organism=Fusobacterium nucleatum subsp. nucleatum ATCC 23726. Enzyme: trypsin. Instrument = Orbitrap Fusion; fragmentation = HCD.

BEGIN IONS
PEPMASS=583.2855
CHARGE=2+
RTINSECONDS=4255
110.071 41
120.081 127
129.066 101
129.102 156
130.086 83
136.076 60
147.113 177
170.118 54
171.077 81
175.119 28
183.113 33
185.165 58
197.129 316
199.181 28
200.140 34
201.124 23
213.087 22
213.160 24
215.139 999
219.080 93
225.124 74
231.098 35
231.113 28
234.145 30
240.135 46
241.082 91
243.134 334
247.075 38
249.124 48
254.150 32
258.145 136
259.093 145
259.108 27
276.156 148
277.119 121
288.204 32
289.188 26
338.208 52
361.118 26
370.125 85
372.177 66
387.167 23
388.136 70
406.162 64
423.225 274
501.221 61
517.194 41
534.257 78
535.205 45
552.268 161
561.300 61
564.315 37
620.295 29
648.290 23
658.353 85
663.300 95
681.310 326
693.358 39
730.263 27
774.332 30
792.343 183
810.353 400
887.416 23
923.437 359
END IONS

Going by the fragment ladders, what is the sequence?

Given a precursor m/z of 583.2855 and a charge of 2+, the neutral mass equals 1164.556 Da.

y series, C-terminal residue first, counted from water plus a proton (19.018):
y1 147.113: +128.095 = K
y2 276.156: +129.043 = E
y3 423.225: +147.069 = F
y4 552.268: +129.043 = E
y5 681.310: +129.042 = E
y6 810.353: +129.043 = E
y7 923.437: +113.084 = L/I
Between the last y ion and the whole peptide (MH+): 242.13 = perhaps E + L/I, or K + N (order unknown)

What the steps support is [242.13]LEEEFEK; they leave the rest open. Read L as L or I.

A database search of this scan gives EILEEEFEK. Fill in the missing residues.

The gap of 242.13 is EI, calculated 242.127.
Calculated mass 1164.555 Da; observed 1164.556 Da.

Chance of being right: 0.99
What each peak is:
147.113 → y1 +K
276.156 → y2 +E
423.225 → y3 +F
552.268 → y4 +E
681.310 → y5 +E
810.353 → y6 +E
923.437 → y7 +L
243.134 → b2 +EI
129.102 → y1-H2O
130.086 → y1-NH3
258.145 → y2-H2O
534.257 → y4-H2O
663.300 → y5-H2O
792.343 → y6-H2O
225.124 → b2-H2O
338.208 → b3-H2O
215.139 → a2
231.098 → int EE-CO
241.082 → int EE-H2O
249.124 → int EF-CO
259.093 → int EE
259.108 → int EF-H2O
277.119 → int EF
370.125 → int EEE-H2O
372.177 → int LEE
388.136 → int EEE
406.162 → int EEF
501.221 → int LEEE
535.205 → int EEEF
120.081 → imm. F